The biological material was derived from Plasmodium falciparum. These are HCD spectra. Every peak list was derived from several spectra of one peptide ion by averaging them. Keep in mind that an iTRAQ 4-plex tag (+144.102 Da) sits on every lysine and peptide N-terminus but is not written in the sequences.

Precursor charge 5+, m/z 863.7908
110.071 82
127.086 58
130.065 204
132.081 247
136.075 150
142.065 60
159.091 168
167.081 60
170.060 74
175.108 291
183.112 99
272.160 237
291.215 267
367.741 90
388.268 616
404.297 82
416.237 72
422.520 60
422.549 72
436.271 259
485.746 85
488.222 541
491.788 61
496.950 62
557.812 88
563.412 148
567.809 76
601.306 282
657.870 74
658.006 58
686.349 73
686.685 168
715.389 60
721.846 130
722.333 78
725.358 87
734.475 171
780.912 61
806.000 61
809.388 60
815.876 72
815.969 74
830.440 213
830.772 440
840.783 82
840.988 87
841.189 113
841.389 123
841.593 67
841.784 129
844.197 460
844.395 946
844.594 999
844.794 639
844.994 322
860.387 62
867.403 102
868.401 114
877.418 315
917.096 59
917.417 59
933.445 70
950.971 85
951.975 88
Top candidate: NNDIFEILDDHFDEDS(+79.97)DRPEDMNSINEHGNKK (more likely than not) / NNDIFEILDDHFDEDSDRPEDMNS(+79.97)INEHGNKK (less likely)
These differ only in where the modification sits.
Peak assignments, assuming the first:
* 844.594 = precursor-H3PO4 5+ 2nd isotope
* 844.395 = precursor-H3PO4 5+ isotope
* 844.794 = precursor-H3PO4 5+ 3rd isotope
* 488.222 = b_3
* 844.197 = precursor-H3PO4 5+
* 877.418 = b_6
* 601.306 = b_4
* 291.215 = y_1
* 436.271 = y_5 2+
* 734.475 = y_4
* 686.685 = y_15 3+ isotope
* 563.412 = y_2
* 367.741 = y_4 2+
* 557.812 = y_7 2+
* 950.971 = y_14 2+
* 110.071 = Imm-H
* 657.870 = y_9 2+
* 686.349 = y_15 3+
* 860.387 = precursor-NH3 5+
* 491.788 = y_6-H2O 2+
* 809.388 = b_12 2+